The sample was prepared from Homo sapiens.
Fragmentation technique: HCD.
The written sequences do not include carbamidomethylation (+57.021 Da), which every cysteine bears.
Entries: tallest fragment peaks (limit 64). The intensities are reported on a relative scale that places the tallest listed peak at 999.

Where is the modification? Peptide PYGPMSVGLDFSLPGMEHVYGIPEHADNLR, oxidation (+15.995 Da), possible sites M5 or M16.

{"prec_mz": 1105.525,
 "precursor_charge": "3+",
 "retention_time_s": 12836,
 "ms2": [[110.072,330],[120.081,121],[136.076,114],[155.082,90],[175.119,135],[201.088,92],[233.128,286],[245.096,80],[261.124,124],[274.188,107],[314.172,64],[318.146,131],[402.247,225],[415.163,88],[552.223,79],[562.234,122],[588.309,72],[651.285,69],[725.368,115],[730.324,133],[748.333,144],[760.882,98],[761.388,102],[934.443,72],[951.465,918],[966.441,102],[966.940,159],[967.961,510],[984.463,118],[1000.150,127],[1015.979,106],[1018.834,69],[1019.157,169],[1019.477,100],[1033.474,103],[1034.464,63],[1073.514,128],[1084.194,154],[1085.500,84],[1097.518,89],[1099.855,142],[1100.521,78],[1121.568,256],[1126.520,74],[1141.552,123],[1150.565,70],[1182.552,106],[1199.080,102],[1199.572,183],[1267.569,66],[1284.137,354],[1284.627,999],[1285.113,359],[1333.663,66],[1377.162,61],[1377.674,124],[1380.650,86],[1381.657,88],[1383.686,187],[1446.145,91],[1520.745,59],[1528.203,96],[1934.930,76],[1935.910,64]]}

The peptide is PYGPM[+15.9949]SVGLDFSLPGMEHVYGIPEHADNLR; the site is M5. There is a fit between b(7)+ at 748.333, y(17)++ at 967.961 and y(23)++ at 1284.137 and M5, and none between b(7)+ at 748.333, y(17)++ at 967.961 and y(23)++ at 1284.137 and M16.

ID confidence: very strong, 99%
Fragment annotation:
- Imm-H, 110.072
- Imm-F, 120.081
- Imm-Y, 136.076
- internal-GP, 155.082
- y(1)+, 175.119
- a(2)+, 233.128
- internal-PM[+15.9949], 245.096
- b(2)+, 261.124
- b(3)+, 318.146
- y(3)+, 402.247
- internal-PGME, 415.163
- internal-PGMEH, 552.223
- b(5)+, 562.234
- y(5)+, 588.309
- y(6)+, 725.368
- b(7)-H2O+, 730.324
- b(7)+, 748.333
- y(13)++, 760.882
- y(13)++ isotope, 761.388
- y(8)-NH3+, 934.443
- y(8)+, 951.465
- b(18)++, 966.441
- b(18)++ isotope, 966.940
- y(17)++, 967.961
- b(19)++, 1015.979
- b(10)+, 1033.474
- parent-CH4SO+++, 1084.194
- b(20)++, 1097.518
- parent-NH3+++, 1099.855
- y(10)+, 1121.568
- y(20)++, 1141.552
- b(22)++, 1182.552
- y(21)++, 1199.080
- y(21)++ isotope, 1199.572
- b(12)+, 1267.569
- y(23)++, 1284.137
- y(11)+, 1284.627
- y(24)++, 1333.663
- y(25)++, 1377.162
- y(25)++ isotope, 1377.674
- b(13)+, 1380.650
- b(13)+ isotope, 1381.657
- y(12)+, 1383.686
- y(13)+, 1520.745
- y(17)+, 1934.930